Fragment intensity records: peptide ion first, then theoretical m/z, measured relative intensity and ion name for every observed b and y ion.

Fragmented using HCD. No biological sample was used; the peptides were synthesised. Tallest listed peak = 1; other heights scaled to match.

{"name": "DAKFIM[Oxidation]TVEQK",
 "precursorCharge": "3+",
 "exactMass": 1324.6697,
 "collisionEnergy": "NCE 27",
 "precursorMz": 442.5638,
 "mz": [147.113, 187.071, 252.145, 275.171, 315.166, 361.681, 404.214, 412.205, 462.235, 503.282, 570.310, 575.319, 604.330, 605.829, 722.354, 751.365, 823.402, 864.450],
 "intensity": [1.00, 0.42, 0.09, 0.36, 0.11, 0.13, 0.63, 0.12, 0.59, 0.72, 0.89, 0.99, 1.00, 0.23, 0.34, 0.16, 0.10, 0.09],
 "ion": ["y1", "b2", "y4++", "y2", "b3", "b6++", "y3", "b7++", "b4", "y4", "y9++", "b5", "y5", "y10++", "b6", "y6", "b7", "y7"]}

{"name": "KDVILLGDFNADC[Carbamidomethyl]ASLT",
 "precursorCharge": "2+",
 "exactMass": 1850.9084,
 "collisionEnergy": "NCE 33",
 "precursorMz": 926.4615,
 "mz": [120.066, 233.150, 244.129, 320.182, 343.198, 391.219, 456.282, 551.249, 558.308, 569.366, 593.827, 651.340, 682.450, 731.356, 739.471, 854.498, 1001.567, 1115.609, 1186.647, 1301.674],
 "intensity": [0.08, 0.27, 0.39, 0.03, 0.38, 0.02, 0.86, 0.02, 0.06, 0.96, 0.13, 0.05, 1.00, 0.08, 0.14, 0.27, 0.18, 0.15, 0.15, 0.23],
 "ion": ["y1", "y2", "b2", "y3", "b3", "y4", "b4", "y5", "b10++", "b5", "b11++", "b12++", "b6", "b13++", "b7", "b8", "b9", "b10", "b11", "b12"]}

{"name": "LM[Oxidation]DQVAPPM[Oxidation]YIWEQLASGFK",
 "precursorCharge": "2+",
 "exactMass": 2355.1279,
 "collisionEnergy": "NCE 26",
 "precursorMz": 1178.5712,
 "mz": [261.127, 351.203, 376.154, 438.235, 504.212, 509.272, 603.281, 674.318, 750.414, 771.371, 841.916, 877.435, 879.457, 1048.511, 1065.536, 1585.772, 1682.825, 1753.862],
 "intensity": [0.05, 0.04, 0.04, 0.05, 0.23, 0.03, 0.40, 1.00, 0.03, 0.02, 0.45, 0.04, 0.04, 0.03, 0.16, 0.04, 0.57, 0.10],
 "ion": ["b2", "y3", "b3", "y4", "b4", "y5", "b5", "b6", "y7", "b7", "y14++", "y15++", "y8", "y18++", "y9", "y13", "y14", "y15"]}

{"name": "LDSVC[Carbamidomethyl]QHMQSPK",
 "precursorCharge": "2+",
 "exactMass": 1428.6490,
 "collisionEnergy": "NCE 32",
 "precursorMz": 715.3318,
 "mz": [147.113, 229.118, 244.166, 316.150, 331.198, 459.256, 508.226, 590.297, 727.356, 855.414, 1015.445, 1186.498],
 "intensity": [0.48, 0.26, 1.00, 0.24, 0.61, 0.67, 0.15, 0.22, 0.46, 0.19, 0.79, 0.22],
 "ion": ["y1", "b2", "y2", "b3", "y3", "y4", "y8++", "y5", "y6", "y7", "y8", "b10"]}

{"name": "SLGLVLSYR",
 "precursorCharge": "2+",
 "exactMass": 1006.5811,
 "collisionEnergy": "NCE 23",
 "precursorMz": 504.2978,
 "mz": [175.119, 201.123, 258.145, 319.187, 338.182, 371.229, 375.729, 404.240, 425.214, 460.782, 470.297, 538.298, 583.381, 637.367, 670.413, 750.451, 807.472, 920.556],
 "intensity": [0.01, 0.32, 0.22, 0.02, 0.03, 0.20, 0.01, 0.02, 0.16, 0.03, 0.12, 0.48, 0.03, 0.58, 0.01, 0.08, 1.00, 0.01],
 "ion": ["y1", "b2", "b3", "y5++", "y2", "b4", "y6++", "y7++", "y3", "y8++", "b5", "y4", "b6", "y5", "b7", "y6", "y7", "y8"]}

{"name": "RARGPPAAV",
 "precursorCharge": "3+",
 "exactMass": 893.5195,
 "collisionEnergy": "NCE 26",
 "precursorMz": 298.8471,
 "mz": [118.086, 189.123, 221.138, 269.664, 318.190, 353.709, 389.228, 635.374, 706.411],
 "intensity": [0.41, 0.07, 0.06, 0.22, 0.18, 1.00, 0.45, 0.05, 0.09],
 "ion": ["y1", "y2", "b4++", "b5++", "b6++", "b7++", "b8++", "b6", "b7"]}

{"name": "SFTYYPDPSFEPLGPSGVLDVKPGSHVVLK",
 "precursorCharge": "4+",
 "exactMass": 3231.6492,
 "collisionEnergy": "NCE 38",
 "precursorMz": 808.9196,
 "mz": [147.113, 235.108, 260.197, 336.155, 359.265, 418.753, 458.334, 482.801, 483.293, 499.219, 532.335, 544.654, 595.393, 633.707, 646.390, 662.282, 682.425, 724.435, 739.446, 759.335, 767.951, 816.478, 836.499, 844.988, 901.530, 950.057, 964.594, 971.415, 1014.578, 1058.447, 1063.662, 1131.628, 1178.689, 1291.773, 1390.842, 1447.863, 1534.895, 1631.948, 1688.969],
 "intensity": [0.20, 0.58, 0.28, 0.53, 0.29, 0.17, 0.10, 0.04, 0.12, 0.14, 0.05, 0.02, 0.04, 0.05, 0.06, 0.11, 0.03, 0.07, 0.07, 0.01, 0.04, 0.17, 1.00, 0.32, 0.07, 0.32, 0.21, 0.02, 0.03, 0.03, 0.21, 0.02, 0.17, 0.20, 0.02, 0.03, 0.02, 0.02, 0.02],
 "ion": ["y1", "b2", "y2", "b3", "y3", "y8++", "y4", "y9++", "y14+++", "b4", "y10++", "y16+++", "y5", "y19+++", "y12++", "b5", "y6", "y14++", "y7", "b6", "y15++", "y16++", "y8", "y17++", "y18++", "y19++", "y9", "b8", "y20++", "b9", "y10", "y22++", "y11", "y12", "y13", "y14", "y15", "y16", "y17"]}

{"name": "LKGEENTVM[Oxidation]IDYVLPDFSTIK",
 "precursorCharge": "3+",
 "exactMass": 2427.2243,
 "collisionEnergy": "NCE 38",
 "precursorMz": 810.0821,
 "mz": [147.113, 242.186, 260.197, 361.245, 386.695, 404.216, 428.250, 436.230, 448.277, 509.747, 557.293, 595.345, 623.803, 671.336, 710.372, 772.384, 807.425, 871.452, 920.509, 936.477, 1018.487, 1019.577, 1131.571, 1182.641, 1246.598, 1297.667],
 "intensity": [0.19, 0.11, 0.10, 0.13, 0.02, 0.16, 0.02, 0.01, 0.17, 0.07, 0.05, 0.35, 0.02, 0.07, 0.16, 0.22, 1.00, 0.22, 0.35, 0.02, 0.14, 0.11, 0.02, 0.09, 0.13, 0.02],
 "ion": ["y1", "b2", "y2", "y3", "b7++", "y7++", "b4", "b8++", "y4", "b9++", "b5", "y5", "b11++", "b6", "y6", "b7", "y7", "b8", "y8", "y16++", "b9", "y9", "b10", "y10", "b11", "y11"]}

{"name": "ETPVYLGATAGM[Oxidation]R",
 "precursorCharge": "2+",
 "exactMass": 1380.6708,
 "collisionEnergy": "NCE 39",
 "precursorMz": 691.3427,
 "mz": [175.119, 231.098, 322.154, 328.150, 340.163, 379.176, 427.219, 450.213, 551.261, 576.298, 590.282, 622.298, 679.319, 792.403, 955.467, 1054.535, 1151.588],
 "intensity": [0.37, 0.16, 0.02, 0.08, 0.02, 0.10, 0.10, 0.12, 0.19, 0.02, 0.04, 0.18, 1.00, 0.46, 0.48, 0.08, 0.05],
 "ion": ["y1", "b2", "y2", "b3", "y7++", "y3", "b4", "y4", "y5", "y11++", "b5", "y6", "y7", "y8", "y9", "y10", "y11"]}

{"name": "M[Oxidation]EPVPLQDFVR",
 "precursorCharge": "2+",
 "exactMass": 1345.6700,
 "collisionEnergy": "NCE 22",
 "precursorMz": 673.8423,
 "mz": [175.119, 274.187, 277.085, 374.138, 421.256, 437.743, 473.206, 487.277, 535.803, 570.259, 600.325, 664.341, 683.343, 777.425, 811.402, 874.478, 926.429, 973.547, 1070.599, 1073.497, 1172.566, 1199.642],
 "intensity": [0.03, 0.01, 0.53, 0.04, 0.02, 0.19, 0.48, 0.01, 0.63, 0.01, 0.01, 0.07, 0.02, 0.02, 0.02, 1.00, 0.01, 0.03, 0.69, 0.01, 0.01, 0.01],
 "ion": ["y1", "y2", "b2", "b3", "y3", "y7++", "b4", "y8++", "y9++", "b5", "y10++", "y5", "b6", "y6", "b7", "y7", "b8", "y8", "y9", "b9", "b10", "y10"]}

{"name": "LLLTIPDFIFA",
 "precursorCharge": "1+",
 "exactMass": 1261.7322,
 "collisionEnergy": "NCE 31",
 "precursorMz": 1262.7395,
 "mz": [227.175, 237.123, 340.259, 441.307, 554.391, 709.356, 822.440],
 "intensity": [1.00, 0.11, 0.31, 0.64, 0.05, 0.33, 0.05],
 "ion": ["b2", "y2", "b3", "b4", "b5", "y6", "y7"]}

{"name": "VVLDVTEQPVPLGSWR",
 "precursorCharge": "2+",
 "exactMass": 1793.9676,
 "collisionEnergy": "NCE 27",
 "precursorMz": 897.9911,
 "mz": [175.119, 199.144, 312.228, 361.198, 427.255, 505.252, 526.324, 627.371, 715.389, 756.414, 814.457, 884.472, 911.510, 1039.568, 1080.594, 1168.611, 1269.659, 1368.727, 1483.754, 1596.838],
 "intensity": [0.06, 0.16, 0.04, 0.03, 0.26, 0.07, 0.10, 0.06, 0.59, 0.08, 0.04, 0.13, 1.00, 0.26, 0.06, 0.12, 0.38, 0.04, 0.10, 0.05],
 "ion": ["y1", "b2", "b3", "y2", "b4", "y4", "b5", "b6", "y6", "b7", "y7", "b8", "y8", "y9", "b10", "y10", "y11", "y12", "y13", "y14"]}